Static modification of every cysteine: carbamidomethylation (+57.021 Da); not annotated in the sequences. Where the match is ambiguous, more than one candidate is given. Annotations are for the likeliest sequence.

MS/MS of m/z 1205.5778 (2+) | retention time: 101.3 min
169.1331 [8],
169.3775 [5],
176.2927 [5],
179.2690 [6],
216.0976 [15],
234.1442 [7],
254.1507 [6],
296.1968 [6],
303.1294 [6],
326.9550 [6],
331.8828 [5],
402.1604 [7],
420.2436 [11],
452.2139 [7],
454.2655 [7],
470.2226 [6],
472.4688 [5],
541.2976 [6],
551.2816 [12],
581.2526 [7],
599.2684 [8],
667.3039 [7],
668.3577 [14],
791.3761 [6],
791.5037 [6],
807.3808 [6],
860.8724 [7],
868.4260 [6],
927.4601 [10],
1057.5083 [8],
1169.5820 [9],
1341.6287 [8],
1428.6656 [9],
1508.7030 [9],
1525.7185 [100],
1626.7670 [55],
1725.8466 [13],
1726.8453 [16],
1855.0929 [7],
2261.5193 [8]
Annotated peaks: 234.1442: y2, 420.2436: y4, 668.3577: y6, 927.4601: y8, 1169.5820: y10, 1341.6287: y12, 1428.6656: y13, 1525.7185: y14, 1626.7670: y15, 1725.8466: y16, 216.0976: b2, 303.1294: b3, 1508.7030: y14-NH3, 667.3039: b7-H2O, 254.1507: int(GPV), 296.1968: int(PVV), 402.1604: int(QSEG), 470.2226: int(PSGDI), 599.2684: int(PSGDIE), 1726.8453: y16 13C
Sequences that fit:
- SQSEGPVVTPSGDIEMQTFSVSK (99%)
Formula: C102H164N26O39S; Precursor error: +1.7 ppm; Share of listed intensity explained: 71%; Bonds covered: 12 of 22; From protein: Anion exchange protein (SLC4A1, A0A671YQ03); Observed mass: 2409.141 Da

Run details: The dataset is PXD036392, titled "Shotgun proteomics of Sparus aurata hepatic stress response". The sample originates from Sparus aurata. Experimental condition: material: liver; trial: overcrowding; time: 54 days. Peptides were generated by digestion with trypsin. The mass spectrometer was Q Exactive.